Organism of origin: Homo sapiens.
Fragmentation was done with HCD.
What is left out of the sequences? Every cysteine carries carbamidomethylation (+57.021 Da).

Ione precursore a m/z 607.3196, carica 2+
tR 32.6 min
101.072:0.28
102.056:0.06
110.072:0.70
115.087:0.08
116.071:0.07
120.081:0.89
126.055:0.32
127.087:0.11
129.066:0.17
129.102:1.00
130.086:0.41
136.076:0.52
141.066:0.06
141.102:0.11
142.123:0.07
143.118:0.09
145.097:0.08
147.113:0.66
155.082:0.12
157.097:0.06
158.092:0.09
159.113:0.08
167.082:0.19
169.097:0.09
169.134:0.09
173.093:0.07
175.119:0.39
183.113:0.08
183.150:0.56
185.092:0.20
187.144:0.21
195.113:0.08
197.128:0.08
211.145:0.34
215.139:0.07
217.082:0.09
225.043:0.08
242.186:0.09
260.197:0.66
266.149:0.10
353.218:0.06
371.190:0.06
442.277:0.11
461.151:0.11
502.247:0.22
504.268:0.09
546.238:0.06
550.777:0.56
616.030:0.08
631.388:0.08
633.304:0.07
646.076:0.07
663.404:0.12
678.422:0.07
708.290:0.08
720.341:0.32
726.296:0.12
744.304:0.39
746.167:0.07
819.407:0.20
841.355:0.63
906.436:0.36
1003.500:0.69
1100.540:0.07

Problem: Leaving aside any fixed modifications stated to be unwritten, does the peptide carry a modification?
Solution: No, there is none to report.

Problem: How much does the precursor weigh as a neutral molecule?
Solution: From (m/z − 1.00728) × 2 we get 1212.625 Da.

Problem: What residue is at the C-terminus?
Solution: K, lysine.

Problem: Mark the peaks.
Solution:
147.113  y1
260.197  y2
504.268  y4
633.304  y5
720.341  y6
819.407  y7
906.436  y8
1003.500  y9
502.247  y9^2
1100.540  y10
550.777  y10^2
211.145  b2
129.102  y1-18
130.086  y1-17
242.186  y2-18
183.150  a2
371.190  int. PSVS
461.151  int. SEED
102.056  imm(E)

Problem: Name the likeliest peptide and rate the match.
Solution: IPPSVSEEDLK (very high)

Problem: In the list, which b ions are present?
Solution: b2.